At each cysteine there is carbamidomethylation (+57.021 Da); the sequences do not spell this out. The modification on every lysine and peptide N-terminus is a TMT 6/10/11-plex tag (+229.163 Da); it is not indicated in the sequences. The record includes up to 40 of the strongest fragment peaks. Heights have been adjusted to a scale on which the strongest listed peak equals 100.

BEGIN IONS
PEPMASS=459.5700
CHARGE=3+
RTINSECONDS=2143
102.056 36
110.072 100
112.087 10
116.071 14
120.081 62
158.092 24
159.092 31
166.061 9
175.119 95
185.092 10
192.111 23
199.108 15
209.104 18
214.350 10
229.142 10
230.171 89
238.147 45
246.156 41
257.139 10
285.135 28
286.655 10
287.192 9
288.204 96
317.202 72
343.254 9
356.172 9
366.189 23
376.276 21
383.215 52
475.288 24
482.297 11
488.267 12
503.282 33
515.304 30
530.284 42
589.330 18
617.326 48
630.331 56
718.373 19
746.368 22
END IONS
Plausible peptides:
#1 SWNETFHAR	high
Formula: C59[13C]4H90N17[15N]O17 | Calculated monoisotopic mass: 1375.6836 Da | Mass error: +3.3 ppm | Share of listed intensity explained: 72% | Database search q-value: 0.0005 | Protein: ATP synthase peripheral stalk subunit d, mitochondrial (Atp5pd, Q9DCX2) | Protein positions: 33-41 | Residues whose order the peaks leave open: none
Marked peaks:
Imm-E	102.056
Imm-H	110.072
Imm-R-NH3	112.087
Imm-F	120.081
y1-NH3	158.092
Imm-W	159.092
y1	175.119
y3++	192.111
internal-HA	209.104
tag ion	230.171
y2	246.156
internal-FH-CO	257.139
internal-FH	285.135
b1	317.202
internal-FHA	356.172
y3-NH3	366.189
y3	383.215
a2	475.288
b2	503.282
y4	530.284
a3	589.330
b3	617.326
a4	718.373
b4	746.368

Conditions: The sample comes from Mus musculus. Recorded for this sample: material: skeletal muscle. For digestion, trypsin was used. The peptides were measured on Q Exactive HF.